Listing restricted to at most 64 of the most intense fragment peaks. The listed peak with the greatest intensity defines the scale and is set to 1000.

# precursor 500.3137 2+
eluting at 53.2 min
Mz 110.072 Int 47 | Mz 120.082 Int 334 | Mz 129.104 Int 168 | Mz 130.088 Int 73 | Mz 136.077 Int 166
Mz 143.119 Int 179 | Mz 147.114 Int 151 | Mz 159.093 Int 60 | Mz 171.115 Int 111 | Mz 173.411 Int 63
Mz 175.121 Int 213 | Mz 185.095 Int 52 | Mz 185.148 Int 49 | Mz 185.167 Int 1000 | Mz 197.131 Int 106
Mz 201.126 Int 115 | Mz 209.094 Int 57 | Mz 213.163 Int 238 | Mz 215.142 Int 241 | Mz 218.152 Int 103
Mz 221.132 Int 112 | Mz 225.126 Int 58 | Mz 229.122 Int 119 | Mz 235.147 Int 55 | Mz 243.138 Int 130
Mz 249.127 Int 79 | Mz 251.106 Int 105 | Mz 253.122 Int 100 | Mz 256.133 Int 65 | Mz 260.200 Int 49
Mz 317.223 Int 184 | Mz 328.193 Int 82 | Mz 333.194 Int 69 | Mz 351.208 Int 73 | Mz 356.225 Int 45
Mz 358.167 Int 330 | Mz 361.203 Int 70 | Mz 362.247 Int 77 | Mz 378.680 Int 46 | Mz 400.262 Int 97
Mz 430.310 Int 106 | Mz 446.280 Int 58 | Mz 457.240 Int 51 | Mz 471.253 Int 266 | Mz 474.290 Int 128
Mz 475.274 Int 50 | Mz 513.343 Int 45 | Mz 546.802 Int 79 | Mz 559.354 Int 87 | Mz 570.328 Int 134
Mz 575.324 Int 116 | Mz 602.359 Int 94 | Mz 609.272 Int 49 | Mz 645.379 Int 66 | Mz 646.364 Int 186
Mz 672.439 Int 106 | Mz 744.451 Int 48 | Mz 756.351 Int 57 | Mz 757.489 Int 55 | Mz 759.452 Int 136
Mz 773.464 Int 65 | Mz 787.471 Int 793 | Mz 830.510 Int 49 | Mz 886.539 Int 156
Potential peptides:
* LVDLEIVAK | very high, 99%
Molecular formula: C46H82N10O14
Cleavages seen: 8 of 8
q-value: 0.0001
Residues the ladder does not order: none
Assignments:
129.104	y1-H2O
130.088	y1-NH3
147.114	y1
185.167	a2
201.126	y2-NH3
213.163	b2
218.152	y2
317.223	y3
328.193	b3
358.167	int(DLE)
430.310	y4
471.253	int(DLEI)
559.354	y5
570.328	b5
672.439	y6
787.471	y7
886.539	y8
Probably mixed in: EILAELTGR/2 at m/z 501.29, with y1 175.121, b2 243.138, y3 333.194, b3 356.225, y4 446.280, y5 575.324, y6 646.364, y7 759.452

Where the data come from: Digestion of the proteins employed trypsin. Acquisition: HCD on Orbitrap Fusion.